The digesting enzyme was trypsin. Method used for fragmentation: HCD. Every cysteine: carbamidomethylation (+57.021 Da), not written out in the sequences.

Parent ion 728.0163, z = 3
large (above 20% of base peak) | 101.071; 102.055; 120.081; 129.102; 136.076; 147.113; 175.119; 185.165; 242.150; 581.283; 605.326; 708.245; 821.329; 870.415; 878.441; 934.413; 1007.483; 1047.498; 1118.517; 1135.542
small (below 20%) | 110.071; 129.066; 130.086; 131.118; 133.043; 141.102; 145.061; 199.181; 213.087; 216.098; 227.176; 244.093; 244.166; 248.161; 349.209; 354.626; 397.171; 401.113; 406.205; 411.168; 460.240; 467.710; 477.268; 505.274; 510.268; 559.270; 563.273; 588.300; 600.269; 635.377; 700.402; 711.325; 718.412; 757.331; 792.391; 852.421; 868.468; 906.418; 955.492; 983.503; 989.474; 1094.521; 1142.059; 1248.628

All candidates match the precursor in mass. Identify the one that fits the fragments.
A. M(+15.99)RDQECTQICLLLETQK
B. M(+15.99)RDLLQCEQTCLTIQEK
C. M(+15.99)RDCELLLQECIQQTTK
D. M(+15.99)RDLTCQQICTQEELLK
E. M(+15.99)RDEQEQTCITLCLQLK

C

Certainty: very high
Ions assigned: {"imm. Q": 101.071, "imm. E": 102.055, "y1-H2O": 129.102, "y1-NH3": 130.086, "imm. C(cam)": 133.043, "y1": 147.113, "int. LL-CO": 199.181, "int. LL": 227.176, "int. LQ": 242.150, "y2": 248.161, "y3": 349.209, "b5(2+)": 354.626, "b6(2+)": 411.168, "y4-NH3": 460.240, "b7(2+)": 467.710, "y4": 477.268, "y9-H2O(2+)": 559.270, "y5-NH3": 588.300, "y5": 605.326, "y6-H2O": 700.402, "b5": 708.245, "y6": 718.412, "b6-CH4SO": 757.331, "b6": 821.329, "b7-CH4SO": 870.415, "y7": 878.441, "a7": 906.418, "b7": 934.413, "b8-CH4SO": 983.503, "y8-H2O": 989.474, "y8": 1007.483, "b8": 1047.498, "y9-NH3": 1118.517, "y9": 1135.542, "y10": 1248.628}